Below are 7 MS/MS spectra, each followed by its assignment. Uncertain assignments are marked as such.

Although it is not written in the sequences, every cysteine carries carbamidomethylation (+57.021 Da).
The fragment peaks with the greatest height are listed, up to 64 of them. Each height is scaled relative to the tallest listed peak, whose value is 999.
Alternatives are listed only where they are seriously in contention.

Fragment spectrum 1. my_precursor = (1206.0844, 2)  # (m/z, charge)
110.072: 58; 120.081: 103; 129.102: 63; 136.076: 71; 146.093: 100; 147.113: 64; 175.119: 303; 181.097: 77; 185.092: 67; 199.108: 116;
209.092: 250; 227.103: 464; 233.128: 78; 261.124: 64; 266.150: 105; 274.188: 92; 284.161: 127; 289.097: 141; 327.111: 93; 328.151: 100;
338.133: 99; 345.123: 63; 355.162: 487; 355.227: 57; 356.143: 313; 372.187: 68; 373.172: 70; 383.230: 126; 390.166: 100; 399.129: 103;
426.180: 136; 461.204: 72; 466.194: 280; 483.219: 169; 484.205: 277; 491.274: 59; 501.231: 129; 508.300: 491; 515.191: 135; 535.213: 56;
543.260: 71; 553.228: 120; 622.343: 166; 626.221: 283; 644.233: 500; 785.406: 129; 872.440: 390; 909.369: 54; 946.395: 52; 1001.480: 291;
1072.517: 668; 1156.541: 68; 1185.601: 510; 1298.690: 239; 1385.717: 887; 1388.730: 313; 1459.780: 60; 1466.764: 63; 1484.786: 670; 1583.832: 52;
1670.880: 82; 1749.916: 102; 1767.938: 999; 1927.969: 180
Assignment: (fo)-TPEQCPSVVSLLAESYNPHVR
Reliability: probable
Close rivals: nothing close
Protein: 26S proteasome non-ATPase regulatory subunit 1 (LOC118267453, A0A2H1W0Q6)
Identified fragments:
m/z 110.072: Imm-H
m/z 136.076: Imm-Y
m/z 175.119: y1
m/z 185.092: PS internal
m/z 199.108: a2
m/z 209.092: b2-H2O
m/z 227.103: b2
m/z 266.150: PSV-H2O internal
m/z 274.188: y2
m/z 284.161: PSV internal
m/z 289.097: QC internal
m/z 327.111: CPS-H2O internal
m/z 328.151: a3
m/z 338.133: b3-H2O
m/z 345.123: CPS internal
m/z 355.162: PEQ internal
m/z 356.143: b3
m/z 383.230: PSVV internal
m/z 466.194: b4-H2O
m/z 484.205: b4
m/z 491.274: y4-NH3
m/z 508.300: y4
m/z 515.191: PEQC internal
m/z 622.343: y5
m/z 626.221: b5-H2O
m/z 644.233: b5
m/z 785.406: y6
m/z 872.440: y7
m/z 1001.480: y8
m/z 1072.517: y9
m/z 1185.601: y10
m/z 1298.690: y11
m/z 1385.717: y12
m/z 1466.764: y13-H2O
m/z 1484.786: y13
m/z 1670.880: y15
m/z 1749.916: y16-H2O
m/z 1767.938: y16
m/z 1927.969: y17

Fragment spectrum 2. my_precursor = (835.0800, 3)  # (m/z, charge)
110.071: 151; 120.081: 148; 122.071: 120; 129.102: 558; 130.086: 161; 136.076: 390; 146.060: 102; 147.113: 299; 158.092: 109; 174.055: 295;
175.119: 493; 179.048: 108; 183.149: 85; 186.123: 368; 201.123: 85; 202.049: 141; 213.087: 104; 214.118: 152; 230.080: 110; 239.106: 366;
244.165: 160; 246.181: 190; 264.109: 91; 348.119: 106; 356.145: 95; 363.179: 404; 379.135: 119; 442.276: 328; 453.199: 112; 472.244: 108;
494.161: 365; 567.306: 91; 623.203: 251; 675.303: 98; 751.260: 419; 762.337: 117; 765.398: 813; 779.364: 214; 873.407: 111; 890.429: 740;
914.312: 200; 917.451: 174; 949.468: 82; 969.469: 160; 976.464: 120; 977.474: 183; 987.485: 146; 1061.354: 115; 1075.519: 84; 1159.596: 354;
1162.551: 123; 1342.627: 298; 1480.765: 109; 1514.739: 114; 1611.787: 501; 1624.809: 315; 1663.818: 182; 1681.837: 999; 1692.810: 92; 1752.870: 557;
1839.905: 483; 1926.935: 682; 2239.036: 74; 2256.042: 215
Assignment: RDSQSTSKPPEEPLACLETEVK as its M+2 isotope
Reliability: probable
Close rivals: nothing close
Identified fragments:
m/z 129.102: y1-H2O
m/z 130.086: y1-NH3
m/z 147.113: y1
m/z 246.181: y2
m/z 356.145: PEE internal
m/z 453.199: PPEE internal
m/z 675.303: b6
m/z 762.337: b7
m/z 873.407: b8-NH3
m/z 890.429: b8
m/z 949.468: y8
m/z 969.469: b9-H2O
m/z 987.485: b9
m/z 1159.596: y10
m/z 1342.627: b12
m/z 1514.739: y13
m/z 1611.787: y14
m/z 2239.036: b20-NH3
m/z 2256.042: b20

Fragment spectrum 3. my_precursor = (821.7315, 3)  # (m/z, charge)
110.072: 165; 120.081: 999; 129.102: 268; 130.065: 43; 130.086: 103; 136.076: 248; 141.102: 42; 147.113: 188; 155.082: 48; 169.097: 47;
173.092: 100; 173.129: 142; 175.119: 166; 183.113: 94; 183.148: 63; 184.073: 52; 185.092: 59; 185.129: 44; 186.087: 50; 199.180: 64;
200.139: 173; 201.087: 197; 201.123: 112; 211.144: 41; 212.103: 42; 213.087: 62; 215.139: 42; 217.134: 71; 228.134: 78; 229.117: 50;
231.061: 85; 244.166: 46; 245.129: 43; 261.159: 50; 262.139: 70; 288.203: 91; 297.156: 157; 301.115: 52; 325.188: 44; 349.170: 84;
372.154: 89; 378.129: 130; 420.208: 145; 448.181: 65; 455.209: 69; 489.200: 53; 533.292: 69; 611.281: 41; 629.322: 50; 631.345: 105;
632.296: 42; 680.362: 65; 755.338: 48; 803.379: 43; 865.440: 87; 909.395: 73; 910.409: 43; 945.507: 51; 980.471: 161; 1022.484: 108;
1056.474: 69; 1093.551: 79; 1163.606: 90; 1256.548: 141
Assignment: AEFPGPHGWYNILDGQFIASDK as its M+1 isotope
Reliability: confident
Close rivals: nothing close
Identified fragments:
m/z 110.072: Imm-H
m/z 120.081: Imm-F
m/z 129.102: y1-H2O
m/z 130.086: y1-NH3
m/z 136.076: Imm-Y
m/z 147.113: y1
m/z 155.082: PG internal
m/z 173.092: a2
m/z 185.129: IA internal
m/z 186.087: GQ internal
m/z 200.139: NI-CO internal
m/z 201.087: b2
m/z 201.123: LD-CO internal
m/z 217.134: FP-CO internal
m/z 228.134: NI internal
m/z 229.117: LD internal
m/z 245.129: FP internal
m/z 261.159: FI internal
m/z 262.139: y2
m/z 301.115: DGQ internal
m/z 349.170: y3
m/z 420.208: y4
m/z 448.181: DGQF internal
m/z 533.292: y5
m/z 632.296: PGPHGW internal
m/z 680.362: y6
m/z 865.440: y8
m/z 980.471: y9
m/z 1093.551: y10
m/z 1256.548: b11

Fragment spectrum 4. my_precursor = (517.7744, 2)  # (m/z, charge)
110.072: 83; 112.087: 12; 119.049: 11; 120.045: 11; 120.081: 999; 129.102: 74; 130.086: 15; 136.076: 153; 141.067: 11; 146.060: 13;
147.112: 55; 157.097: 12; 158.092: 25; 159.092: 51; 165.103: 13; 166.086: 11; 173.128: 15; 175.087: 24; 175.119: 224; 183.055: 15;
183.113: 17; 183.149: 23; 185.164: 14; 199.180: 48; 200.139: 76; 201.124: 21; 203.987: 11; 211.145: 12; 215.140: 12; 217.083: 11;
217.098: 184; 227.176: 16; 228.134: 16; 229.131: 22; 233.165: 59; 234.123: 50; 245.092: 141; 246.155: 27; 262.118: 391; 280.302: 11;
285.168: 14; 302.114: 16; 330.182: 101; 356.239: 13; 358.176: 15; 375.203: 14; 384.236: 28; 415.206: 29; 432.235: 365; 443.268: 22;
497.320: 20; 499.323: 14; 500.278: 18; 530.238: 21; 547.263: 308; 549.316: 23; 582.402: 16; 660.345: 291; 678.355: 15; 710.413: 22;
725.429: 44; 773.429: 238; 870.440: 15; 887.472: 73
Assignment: FNLLDWAR
Reliability: confident
Close rivals: nothing close
Identified fragments:
m/z 112.087: Imm-R-NH3
m/z 120.081: Imm-F
m/z 158.092: y1-NH3
m/z 159.092: Imm-W
m/z 175.119: y1
m/z 199.180: LL-CO internal
m/z 200.139: NL-CO internal
m/z 227.176: LL internal
m/z 228.134: NL internal
m/z 229.131: y2-NH3
m/z 234.123: a2
m/z 245.092: b2-NH3
m/z 246.155: y2
m/z 262.118: b2
m/z 302.114: DW internal
m/z 358.176: b3-NH3
m/z 375.203: b3
m/z 415.206: y3-NH3
m/z 432.235: y3
m/z 530.238: y4-NH3
m/z 547.263: y4
m/z 660.345: y5
m/z 773.429: y6
m/z 870.440: y7-NH3
m/z 887.472: y7

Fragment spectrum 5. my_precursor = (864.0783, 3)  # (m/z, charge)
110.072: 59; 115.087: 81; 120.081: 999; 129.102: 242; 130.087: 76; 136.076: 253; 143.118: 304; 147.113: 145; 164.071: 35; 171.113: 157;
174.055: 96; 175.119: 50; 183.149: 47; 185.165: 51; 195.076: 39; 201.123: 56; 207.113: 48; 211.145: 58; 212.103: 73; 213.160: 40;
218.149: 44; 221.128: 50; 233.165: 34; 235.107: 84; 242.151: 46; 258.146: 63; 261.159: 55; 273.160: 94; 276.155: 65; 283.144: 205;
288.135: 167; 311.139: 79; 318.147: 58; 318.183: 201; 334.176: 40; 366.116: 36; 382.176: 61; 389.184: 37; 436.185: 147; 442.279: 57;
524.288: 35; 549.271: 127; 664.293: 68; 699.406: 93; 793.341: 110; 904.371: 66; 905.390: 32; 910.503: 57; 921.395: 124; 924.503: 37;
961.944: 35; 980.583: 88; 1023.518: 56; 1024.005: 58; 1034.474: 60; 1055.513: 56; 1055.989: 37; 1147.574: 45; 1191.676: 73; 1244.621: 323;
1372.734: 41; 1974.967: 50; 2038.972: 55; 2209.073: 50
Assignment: GLFYAVW(diox)M(ox)SDKPLIQEDLCEK
Reliability: likely
Close rivals: nothing close
Identified fragments:
m/z 120.081: Imm-F
m/z 129.102: y1-H2O
m/z 130.087: y1-NH3
m/z 136.076: Imm-Y
m/z 143.118: a2
m/z 147.113: y1
m/z 171.113: b2
m/z 183.149: PL-CO internal
m/z 207.113: YA-CO internal
m/z 211.145: PL internal
m/z 233.165: LF-CO internal
m/z 235.107: YA internal
m/z 242.151: IQ internal
m/z 258.146: y2-H2O
m/z 261.159: LF internal
m/z 276.155: y2
m/z 283.144: FY-CO internal
m/z 311.139: FY internal
m/z 318.147: VW(diox) internal
m/z 318.183: b3
m/z 334.176: YAV internal
m/z 382.176: FYA internal
m/z 389.184: AVW(diox) internal
m/z 436.185: y3
m/z 549.271: y4
m/z 664.293: y5
m/z 793.341: y6
m/z 904.371: y7-NH3
m/z 921.395: y7
m/z 961.944: y15-NH3++
m/z 1034.474: y8
m/z 1055.513: y17++
m/z 1147.574: y9
m/z 1244.621: y10
m/z 1372.734: y11
m/z 2038.972: y16

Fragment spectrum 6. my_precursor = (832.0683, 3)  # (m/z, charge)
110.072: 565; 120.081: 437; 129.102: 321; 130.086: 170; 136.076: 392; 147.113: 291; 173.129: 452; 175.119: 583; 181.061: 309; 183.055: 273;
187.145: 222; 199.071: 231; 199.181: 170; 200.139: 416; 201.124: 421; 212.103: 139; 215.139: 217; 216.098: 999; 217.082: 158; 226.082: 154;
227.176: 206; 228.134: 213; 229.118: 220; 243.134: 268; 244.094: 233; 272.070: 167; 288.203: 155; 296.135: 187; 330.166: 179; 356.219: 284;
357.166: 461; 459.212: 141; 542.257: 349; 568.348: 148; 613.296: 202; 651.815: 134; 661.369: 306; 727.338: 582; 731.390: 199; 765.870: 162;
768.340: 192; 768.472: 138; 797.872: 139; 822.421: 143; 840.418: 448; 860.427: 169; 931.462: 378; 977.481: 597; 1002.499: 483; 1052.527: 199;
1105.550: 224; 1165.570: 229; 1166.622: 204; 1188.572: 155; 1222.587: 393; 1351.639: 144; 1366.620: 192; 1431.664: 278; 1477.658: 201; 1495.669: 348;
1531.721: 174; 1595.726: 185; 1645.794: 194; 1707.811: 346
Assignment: not identified

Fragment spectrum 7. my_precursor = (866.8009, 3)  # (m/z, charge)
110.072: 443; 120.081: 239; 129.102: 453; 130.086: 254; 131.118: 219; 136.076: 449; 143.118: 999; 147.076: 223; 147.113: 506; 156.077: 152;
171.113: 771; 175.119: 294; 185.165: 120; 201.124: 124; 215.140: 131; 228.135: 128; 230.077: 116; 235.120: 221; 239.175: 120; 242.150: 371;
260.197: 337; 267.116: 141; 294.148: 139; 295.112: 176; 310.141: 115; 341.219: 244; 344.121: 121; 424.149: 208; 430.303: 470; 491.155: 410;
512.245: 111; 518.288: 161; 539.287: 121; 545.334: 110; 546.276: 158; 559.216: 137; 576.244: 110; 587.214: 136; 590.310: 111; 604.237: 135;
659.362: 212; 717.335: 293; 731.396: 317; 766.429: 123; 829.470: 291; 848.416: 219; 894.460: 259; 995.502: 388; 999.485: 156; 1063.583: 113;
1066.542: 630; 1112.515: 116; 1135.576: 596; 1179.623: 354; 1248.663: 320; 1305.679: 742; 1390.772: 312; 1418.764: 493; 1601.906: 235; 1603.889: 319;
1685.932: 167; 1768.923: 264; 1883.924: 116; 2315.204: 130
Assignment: AVIGLTHHPHQNLLATYGEDGLLK as its M+1 isotope
Reliability: confident
Close rivals: nothing close
Protein: WD40 repeat-containing protein SMU1 (LOC118270110, A0A9R0D673)
Identified fragments:
m/z 110.072: Imm-H
m/z 129.102: y1-H2O
m/z 130.086: y1-NH3
m/z 136.076: Imm-Y
m/z 143.118: a2
m/z 147.113: y1
m/z 171.113: b2
m/z 215.140: LT internal
m/z 228.135: NL internal
m/z 235.120: HP internal
m/z 260.197: y2
m/z 341.219: b4
m/z 430.303: y4
m/z 545.334: y5
m/z 590.310: y11++
m/z 731.396: y7
m/z 766.429: b14++
m/z 829.470: b8
m/z 894.460: y8
m/z 995.502: y9
m/z 1063.583: b10
m/z 1066.542: y10
m/z 1179.623: y11
m/z 1305.679: b12
m/z 1390.772: a13
m/z 1418.764: b13
m/z 1685.932: b16-H2O
m/z 1768.923: y16

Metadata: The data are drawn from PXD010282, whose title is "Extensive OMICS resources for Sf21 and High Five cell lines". The study's record names Spodoptera frugiperda and Trichoplusia ni. Digested with trypsin. Fragment peaks have been charge-reduced to 1+ wherever their charge could be determined.